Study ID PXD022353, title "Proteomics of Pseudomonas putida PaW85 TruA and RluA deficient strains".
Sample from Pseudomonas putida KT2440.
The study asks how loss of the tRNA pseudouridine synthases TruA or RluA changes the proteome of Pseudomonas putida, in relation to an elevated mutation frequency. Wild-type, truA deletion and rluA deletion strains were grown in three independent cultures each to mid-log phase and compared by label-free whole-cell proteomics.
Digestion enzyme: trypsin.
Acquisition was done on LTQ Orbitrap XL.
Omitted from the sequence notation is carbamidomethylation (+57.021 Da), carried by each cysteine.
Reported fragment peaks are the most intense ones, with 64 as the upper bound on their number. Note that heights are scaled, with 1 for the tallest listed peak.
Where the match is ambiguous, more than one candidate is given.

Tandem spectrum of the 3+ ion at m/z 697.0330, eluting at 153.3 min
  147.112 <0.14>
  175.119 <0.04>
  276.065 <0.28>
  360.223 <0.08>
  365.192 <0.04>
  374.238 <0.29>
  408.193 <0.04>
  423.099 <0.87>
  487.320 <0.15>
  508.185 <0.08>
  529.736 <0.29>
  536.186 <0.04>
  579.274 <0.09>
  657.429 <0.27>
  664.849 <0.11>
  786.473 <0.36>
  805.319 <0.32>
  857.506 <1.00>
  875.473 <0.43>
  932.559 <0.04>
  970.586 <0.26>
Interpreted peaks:
147.112	y1+
360.223	y4+
932.559	y9+
365.192	b4+
408.193	b8++
529.736	b10++
579.274	b11++
Possible sequences:
* HGGIPTHDQDVFLNVVGGVK (90%)
Modifications: none
Molecular formula: C93H145N27O28
Monoisotopic mass: 2088.0752 Da
Bond coverage: 6 of 19
Protein match: DNA repair protein RadA (radA, Q88E24)
Position in protein: 345-364
Precursor neutral mass: 2088.077 Da
Order not fixed by the main ion series: H1-I4, P5-D8, Q9-D10, F12-V16, G17-V19
Probably mixed in: CDM[Oxidation]IAEGIIGAVK, 2+, precursor 696.84. Ions: b2+ 276.065, y4+ 374.238, b3+ 423.099, y5+ 487.320, b4+ 536.186, y7+ 657.429, y8+ 786.473, y9+ 857.506, y10+ 970.586